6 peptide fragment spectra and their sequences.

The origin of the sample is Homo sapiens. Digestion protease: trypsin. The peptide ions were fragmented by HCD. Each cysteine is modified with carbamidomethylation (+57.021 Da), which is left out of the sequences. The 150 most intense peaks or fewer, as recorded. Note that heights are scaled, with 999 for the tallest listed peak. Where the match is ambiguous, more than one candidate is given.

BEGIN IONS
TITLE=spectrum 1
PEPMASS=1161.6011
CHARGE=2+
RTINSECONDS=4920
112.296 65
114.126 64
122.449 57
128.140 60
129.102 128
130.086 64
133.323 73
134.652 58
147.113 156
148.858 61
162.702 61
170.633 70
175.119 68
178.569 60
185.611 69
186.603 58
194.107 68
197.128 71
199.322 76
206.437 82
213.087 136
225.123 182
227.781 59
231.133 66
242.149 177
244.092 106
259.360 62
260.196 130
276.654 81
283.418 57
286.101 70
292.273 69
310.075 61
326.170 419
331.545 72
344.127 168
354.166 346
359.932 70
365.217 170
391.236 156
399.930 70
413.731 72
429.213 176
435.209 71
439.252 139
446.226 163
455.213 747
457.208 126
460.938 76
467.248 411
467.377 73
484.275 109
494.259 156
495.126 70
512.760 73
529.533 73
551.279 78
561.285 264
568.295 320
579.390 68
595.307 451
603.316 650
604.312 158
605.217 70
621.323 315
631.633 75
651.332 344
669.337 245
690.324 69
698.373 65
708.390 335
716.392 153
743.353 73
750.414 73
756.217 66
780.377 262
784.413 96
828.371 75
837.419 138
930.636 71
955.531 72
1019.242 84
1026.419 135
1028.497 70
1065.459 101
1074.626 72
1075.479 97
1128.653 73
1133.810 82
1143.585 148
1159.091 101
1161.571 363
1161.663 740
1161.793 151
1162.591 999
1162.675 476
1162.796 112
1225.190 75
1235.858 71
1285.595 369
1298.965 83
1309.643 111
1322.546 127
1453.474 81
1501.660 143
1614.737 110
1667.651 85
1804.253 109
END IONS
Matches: {"[Gln->pyro-Glu]-QLELQILSEPIQAWEGEDIK": "90%"}
Error: +3.7 ppm; Neutral mass: 2321.188 Da
Peak annotations:
y1-H2O 129.102
y1-NH3 130.086
y1 147.113
a2 197.128
b2 225.123
y2 260.196
a3 326.170
b3 354.166
a4 439.252
b4 467.248
internal LELQ 484.275
y5 561.285
b5 595.307
y6 690.324
b6 708.390

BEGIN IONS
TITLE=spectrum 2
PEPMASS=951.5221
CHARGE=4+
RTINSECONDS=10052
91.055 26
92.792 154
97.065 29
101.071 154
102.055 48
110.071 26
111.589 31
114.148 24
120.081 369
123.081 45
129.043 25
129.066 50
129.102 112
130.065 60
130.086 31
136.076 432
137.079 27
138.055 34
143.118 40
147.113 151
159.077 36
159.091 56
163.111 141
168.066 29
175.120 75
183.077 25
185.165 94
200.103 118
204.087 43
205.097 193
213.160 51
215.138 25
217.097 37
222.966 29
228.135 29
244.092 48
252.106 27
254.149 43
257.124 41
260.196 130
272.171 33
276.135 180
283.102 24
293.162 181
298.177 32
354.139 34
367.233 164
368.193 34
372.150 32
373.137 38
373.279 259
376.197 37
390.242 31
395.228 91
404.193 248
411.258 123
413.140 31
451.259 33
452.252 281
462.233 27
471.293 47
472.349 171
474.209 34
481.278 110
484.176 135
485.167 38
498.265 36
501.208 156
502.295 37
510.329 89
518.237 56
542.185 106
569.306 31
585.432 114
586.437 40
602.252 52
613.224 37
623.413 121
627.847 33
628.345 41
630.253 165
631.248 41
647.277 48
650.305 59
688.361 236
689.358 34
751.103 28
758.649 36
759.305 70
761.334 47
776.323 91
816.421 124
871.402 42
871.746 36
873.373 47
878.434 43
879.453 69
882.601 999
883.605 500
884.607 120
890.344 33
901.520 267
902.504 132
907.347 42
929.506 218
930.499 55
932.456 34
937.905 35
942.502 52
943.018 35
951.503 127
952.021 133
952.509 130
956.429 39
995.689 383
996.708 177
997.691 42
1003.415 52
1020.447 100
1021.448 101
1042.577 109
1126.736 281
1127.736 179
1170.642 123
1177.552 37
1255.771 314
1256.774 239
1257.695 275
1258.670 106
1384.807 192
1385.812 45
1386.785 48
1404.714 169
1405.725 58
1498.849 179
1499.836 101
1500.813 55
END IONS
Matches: {"[Acetyl]-VVLEHEEVRAGAVSALAKFGAQNEEMLPSILVLLK": "90%"}
Error: -2.9 ppm; Neutral mass: 3802.059 Da
Peak annotations:
imm Q 101.071
imm E 102.055
imm H 110.071
imm F 120.081
y1-H2O 129.102
y1-NH3 130.086
y1 147.113
internal AGA 200.103
a2 213.160
internal GAV 228.135
internal GAQ 257.124
y2 260.196
internal FGA 276.135
internal LPS 298.177
internal QNE-H2O 354.139
internal QNE 372.150
internal NEE 373.137
y3 373.279
internal FGAQ 404.193
internal LPSI 411.258
y4 472.349
internal PSILV 510.329
y5 585.432
y5 13C 586.437
internal PSILVL 623.413
b7 878.434
y8 882.601
y8 13C 883.605
y8 13C2 884.607
b18-NH3^2+ 943.018
y9 995.689
y19-NH3^2+ 1042.577
y10 1126.736
y10 13C 1127.736
y11 1255.771
y11 13C 1256.774
y12 1384.807
y12 13C 1385.812
b26^2+ 1404.714
y13 1498.849

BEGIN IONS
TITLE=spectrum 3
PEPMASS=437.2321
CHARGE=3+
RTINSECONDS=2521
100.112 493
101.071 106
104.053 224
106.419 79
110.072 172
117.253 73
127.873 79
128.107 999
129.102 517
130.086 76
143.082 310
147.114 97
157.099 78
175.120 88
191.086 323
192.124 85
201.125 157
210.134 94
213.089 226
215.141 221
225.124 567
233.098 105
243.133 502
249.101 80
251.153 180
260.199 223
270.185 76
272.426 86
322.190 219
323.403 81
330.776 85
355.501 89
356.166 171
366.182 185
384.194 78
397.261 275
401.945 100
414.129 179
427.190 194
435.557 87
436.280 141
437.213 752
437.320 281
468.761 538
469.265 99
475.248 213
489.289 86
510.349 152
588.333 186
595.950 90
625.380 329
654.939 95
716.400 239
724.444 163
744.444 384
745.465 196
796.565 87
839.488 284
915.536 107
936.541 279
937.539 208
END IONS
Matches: {"[Acetyl]-ISMPDVDLHLK": "99%"}
Error: -0.2 ppm; Neutral mass: 1308.674 Da
Peak annotations:
imm M 104.053
imm H 110.072
a1 128.107
y1-H2O 129.102
y1-NH3 130.086
y1 147.114
a2 215.141
b2-H2O 225.124
b2 243.133
y2 260.199
b3-H2O 356.166
internal DLH 366.182
y3 397.261
y8^2+ 468.761
y8^2+ 13C 469.265
y4 510.349
y5 625.380
y6 724.444

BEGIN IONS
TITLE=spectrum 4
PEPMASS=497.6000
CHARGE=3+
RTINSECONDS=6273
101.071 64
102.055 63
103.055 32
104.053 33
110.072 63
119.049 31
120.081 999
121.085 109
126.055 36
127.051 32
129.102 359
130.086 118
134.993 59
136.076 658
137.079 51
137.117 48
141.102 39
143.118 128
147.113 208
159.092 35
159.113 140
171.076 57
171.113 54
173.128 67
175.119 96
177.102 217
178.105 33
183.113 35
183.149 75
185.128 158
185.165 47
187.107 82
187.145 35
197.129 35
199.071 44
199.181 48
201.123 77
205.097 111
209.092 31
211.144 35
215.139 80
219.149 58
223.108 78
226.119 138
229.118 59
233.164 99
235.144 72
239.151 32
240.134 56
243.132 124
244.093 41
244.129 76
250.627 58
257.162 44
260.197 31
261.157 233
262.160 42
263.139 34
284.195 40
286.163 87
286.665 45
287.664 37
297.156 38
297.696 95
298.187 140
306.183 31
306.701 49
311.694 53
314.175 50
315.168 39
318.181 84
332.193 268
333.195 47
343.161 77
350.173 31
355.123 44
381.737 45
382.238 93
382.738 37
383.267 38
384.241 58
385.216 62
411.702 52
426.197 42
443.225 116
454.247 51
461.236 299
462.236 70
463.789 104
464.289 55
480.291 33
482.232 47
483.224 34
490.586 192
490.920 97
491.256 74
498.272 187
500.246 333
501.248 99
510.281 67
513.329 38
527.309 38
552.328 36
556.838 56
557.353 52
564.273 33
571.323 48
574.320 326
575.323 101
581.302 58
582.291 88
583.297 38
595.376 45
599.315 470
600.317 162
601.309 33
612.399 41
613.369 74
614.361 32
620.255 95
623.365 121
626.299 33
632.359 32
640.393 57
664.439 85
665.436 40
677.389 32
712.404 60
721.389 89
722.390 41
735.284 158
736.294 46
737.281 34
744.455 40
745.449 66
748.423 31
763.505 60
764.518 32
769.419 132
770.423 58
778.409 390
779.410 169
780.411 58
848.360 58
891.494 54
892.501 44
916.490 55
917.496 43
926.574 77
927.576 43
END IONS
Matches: {"KQQDVLGFLEANK selected as M+1": "90%"}
Neutral mass: 1489.778 Da (M+1 peak)
Peak annotations:
imm Q 101.071
imm E 102.055
b2-H2O^2+ 120.081
y1-H2O 129.102
y1-NH3 130.086
internal LG-CO 143.118
y1 147.113
internal LG 171.113
internal GF-CO 177.102
internal GF-CO 13C 178.105
internal GF 205.097
internal LE-CO 215.139
b2-H2O 239.151
b2-NH3 240.134
internal LE 243.132
internal QD 244.093
y2-NH3 244.129
b4^2+ 250.627
b2 257.162
y2 261.157
y2 13C 262.160
y5^2+ 287.664
y3-NH3 315.168
internal LGF 318.181
y3 332.193
y3 13C 333.195
internal QDV 343.161
b3 385.216
y4-H2O 443.225
y4 461.236
y4 13C 462.236
b4-H2O 482.232
b4-NH3 483.224
b4 500.246
b4 13C 501.248
a5 571.323
y5 574.320
y5 13C 575.323
b5-H2O 581.302
b5-NH3 582.291
b5-NH3 13C 583.297
b5 599.315
b5 13C 600.317
b6 712.404
y6 721.389
y6 13C 722.390
b7 769.419
b7 13C 770.423
y7 778.409
y7 13C 779.410
y7 13C2 780.411
y8 891.494
y8 13C 892.501
b8 916.490
b8 13C 917.496

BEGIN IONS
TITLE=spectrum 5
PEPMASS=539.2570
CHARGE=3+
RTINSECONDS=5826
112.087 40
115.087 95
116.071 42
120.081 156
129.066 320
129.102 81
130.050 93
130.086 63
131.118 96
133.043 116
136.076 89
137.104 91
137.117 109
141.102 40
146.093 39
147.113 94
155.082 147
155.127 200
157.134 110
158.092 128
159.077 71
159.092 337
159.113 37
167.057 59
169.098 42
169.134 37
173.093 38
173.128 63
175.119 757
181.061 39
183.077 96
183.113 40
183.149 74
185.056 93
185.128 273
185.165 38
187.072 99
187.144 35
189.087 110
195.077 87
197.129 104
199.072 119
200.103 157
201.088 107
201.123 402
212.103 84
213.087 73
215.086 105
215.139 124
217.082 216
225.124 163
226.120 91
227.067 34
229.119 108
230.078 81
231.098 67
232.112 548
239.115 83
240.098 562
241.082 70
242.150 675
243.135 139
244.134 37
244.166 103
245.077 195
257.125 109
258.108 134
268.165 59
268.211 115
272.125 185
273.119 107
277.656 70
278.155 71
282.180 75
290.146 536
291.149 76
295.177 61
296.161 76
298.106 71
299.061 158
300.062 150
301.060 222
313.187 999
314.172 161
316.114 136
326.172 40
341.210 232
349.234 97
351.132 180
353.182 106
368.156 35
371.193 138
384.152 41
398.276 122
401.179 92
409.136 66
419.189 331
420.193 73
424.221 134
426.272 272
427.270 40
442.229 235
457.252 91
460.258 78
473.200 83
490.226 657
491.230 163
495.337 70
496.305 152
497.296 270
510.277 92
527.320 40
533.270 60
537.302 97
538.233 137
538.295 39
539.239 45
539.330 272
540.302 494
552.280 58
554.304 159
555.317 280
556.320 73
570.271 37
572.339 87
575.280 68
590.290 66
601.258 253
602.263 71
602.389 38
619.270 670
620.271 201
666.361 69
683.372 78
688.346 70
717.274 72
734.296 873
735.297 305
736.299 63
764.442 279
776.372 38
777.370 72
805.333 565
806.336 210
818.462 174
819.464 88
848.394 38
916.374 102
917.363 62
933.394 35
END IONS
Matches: {"IQALQ[Deamidated]QQADEAEDR": "85%", "IQALQQ[Deamidated]QADEAEDR": "10%"}
Localization is not certain.
Error: +0.4 ppm; Neutral mass: 1614.749 Da
Peak annotations, assuming the first:
imm R-NH3 112.087
internal AL-CO 157.134
y1-NH3 158.092
internal AD-CO 159.077
internal EA-CO 173.093
y1 175.119
internal EA-H2O 183.077
internal AL 185.128
internal AD 187.072
internal QA 200.103
internal EA 201.088
internal LQ[Deamidated]-CO 215.139
internal DE-CO 217.082
b2-NH3 225.124
internal DE-H2O 227.067
b2 242.150
internal LQ[Deamidated] 243.135
internal DE 245.077
internal QQ 257.125
internal Q[Deamidated]Q 258.108
y2-NH3 273.119
y2 290.146
y2 13C 291.149
b3-H2O 295.177
b3-NH3 296.161
internal ADE-H2O 298.106
b3 313.187
internal ALQ[Deamidated] 314.172
internal ADE 316.114
internal LQ[Deamidated]Q 371.193
a4 398.276
y3-H2O 401.179
y3 419.189
y3 13C 420.193
b4 426.272
internal QALQ[Deamidated] 442.229
y4-NH3 473.200
y4 490.226
y4 13C 491.230
a5 527.320
b5-H2O 537.302
b5 555.317
b5 13C 556.320
y5-H2O 601.258
y5-H2O 13C 602.263
y5 619.270
y5 13C 620.271
b6 683.372
y6-NH3 717.274
y6 734.296
y6 13C 735.297
y6 13C2 736.299
y7 805.333
y7 13C 806.336
y8 933.394

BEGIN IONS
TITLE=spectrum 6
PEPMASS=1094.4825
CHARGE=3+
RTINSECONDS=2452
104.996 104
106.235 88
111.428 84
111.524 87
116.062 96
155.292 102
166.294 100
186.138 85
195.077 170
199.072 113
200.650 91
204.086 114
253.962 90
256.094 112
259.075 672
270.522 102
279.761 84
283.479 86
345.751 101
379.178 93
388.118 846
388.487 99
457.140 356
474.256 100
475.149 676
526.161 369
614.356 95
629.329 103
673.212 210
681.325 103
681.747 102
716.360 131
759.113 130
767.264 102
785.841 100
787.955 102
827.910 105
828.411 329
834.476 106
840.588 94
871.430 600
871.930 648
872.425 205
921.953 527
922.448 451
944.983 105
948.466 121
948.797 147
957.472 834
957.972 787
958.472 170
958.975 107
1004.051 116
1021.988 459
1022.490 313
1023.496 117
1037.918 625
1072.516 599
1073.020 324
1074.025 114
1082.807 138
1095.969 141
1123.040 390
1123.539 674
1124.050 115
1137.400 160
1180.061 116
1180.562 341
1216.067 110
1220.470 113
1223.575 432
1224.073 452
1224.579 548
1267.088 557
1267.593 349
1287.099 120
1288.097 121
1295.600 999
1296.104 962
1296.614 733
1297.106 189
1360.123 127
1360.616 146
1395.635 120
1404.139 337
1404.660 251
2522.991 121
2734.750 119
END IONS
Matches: {"QMESSEGSSNTTEATSGSGVRGEAGPASGPAQEK": "90%"}
Error: -3.9 ppm; Neutral mass: 3280.426 Da
Peak annotations:
y6 629.329
y7 716.360
y18^2+ 827.910
y19^2+ 871.430
y19^2+ 13C 871.930
y19^2+ 13C2 872.425
y20^2+ 921.953
y20^2+ 13C 922.448
y21-H2O^2+ 948.466
y21^2+ 957.472
y21^2+ 13C 957.972
y21^2+ 13C2 958.472
y21^2+ 13C3 958.975
y22^2+ 1021.988
y22^2+ 13C 1022.490
y23^2+ 1072.516
y23^2+ 13C 1073.020
y24^2+ 1123.040
y12-H2O 1123.539
y25^2+ 1180.061
y13-H2O 1180.562
y26^2+ 1223.575
y26^2+ 13C 1224.073
y26^2+ 13C2 1224.579
y27^2+ 1267.088
y27^2+ 13C 1267.593
y28-NH3^2+ 1287.099
y28^2+ 1295.600
y28^2+ 13C 1296.104
y28^2+ 13C2 1296.614
y28^2+ 13C3 1297.106
y29^2+ 1360.123
y29^2+ 13C 1360.616